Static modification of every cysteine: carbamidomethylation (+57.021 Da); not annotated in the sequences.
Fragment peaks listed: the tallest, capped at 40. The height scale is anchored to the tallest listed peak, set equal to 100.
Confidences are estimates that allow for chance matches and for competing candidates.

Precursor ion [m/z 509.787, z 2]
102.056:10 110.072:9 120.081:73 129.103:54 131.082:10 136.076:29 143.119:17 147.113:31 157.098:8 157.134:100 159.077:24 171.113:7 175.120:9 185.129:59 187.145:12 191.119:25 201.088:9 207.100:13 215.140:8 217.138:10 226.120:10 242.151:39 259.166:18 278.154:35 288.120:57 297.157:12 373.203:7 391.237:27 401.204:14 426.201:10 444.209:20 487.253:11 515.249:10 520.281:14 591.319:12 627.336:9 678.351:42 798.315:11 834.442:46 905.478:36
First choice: IAGVSAEIMK
Confidence: 0.99
Competing matches: n/a
Mods: none; Formula: C44H79N11O14S; Monoisotopic mass: 1017.5529 Da; Bond coverage: 9 of 9; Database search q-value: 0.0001; Protein match: Polyribonucleotide nucleotidyltransferase (pnp, A0AA87NT67); Precursor neutral mass: 1017.559 Da; Residues whose order the peaks leave open: none
Interpreted peaks:
102.056 E immonium
129.103 y1-18
131.082 int. SA-28
147.113 y1
157.098 int. GV
157.134 a2
159.077 int. SA
185.129 b2
201.088 int. AE
242.151 b3
278.154 y2
288.120 int. SAE
391.237 y3
401.204 int. SAEI
520.281 y4
591.319 y5
678.351 y6
834.442 y8
905.478 y9

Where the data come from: Recorded for this sample: organism: Treponema sp. T19; material: cell pellet. Protein digestion was performed with trypsin. MS instrument: Q Exactive.